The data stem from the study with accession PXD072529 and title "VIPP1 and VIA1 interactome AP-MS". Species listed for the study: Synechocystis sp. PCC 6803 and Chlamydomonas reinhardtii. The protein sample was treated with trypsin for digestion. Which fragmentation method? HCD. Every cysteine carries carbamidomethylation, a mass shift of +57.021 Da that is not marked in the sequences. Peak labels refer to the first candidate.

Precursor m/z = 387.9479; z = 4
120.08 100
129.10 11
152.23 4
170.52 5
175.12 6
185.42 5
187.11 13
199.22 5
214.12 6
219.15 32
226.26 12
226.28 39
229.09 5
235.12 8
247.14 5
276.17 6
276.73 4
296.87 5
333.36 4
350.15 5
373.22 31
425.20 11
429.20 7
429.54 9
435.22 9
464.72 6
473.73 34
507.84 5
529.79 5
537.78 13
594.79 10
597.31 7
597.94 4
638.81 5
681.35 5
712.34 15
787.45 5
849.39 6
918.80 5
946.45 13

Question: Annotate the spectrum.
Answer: 175.12 is y1; 276.17 is y2; 373.22 is y3; 187.11 is y3++; 597.31 is y5; 712.34 is y6; 849.39 is y7; 425.20 is y7++; 946.45 is y8; 473.73 is y8++; 537.78 is y9++; 594.79 is y10++; 247.14 is b2; 464.72 is y8-H2O++; 219.15 is a2; 214.12 is internal-VN; 229.09 is internal-NN; 235.12 is internal-PH; 350.15 is internal-PHD; 120.08 is imm F

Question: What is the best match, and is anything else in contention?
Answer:
1. FVNNKPHDSHPTR [high]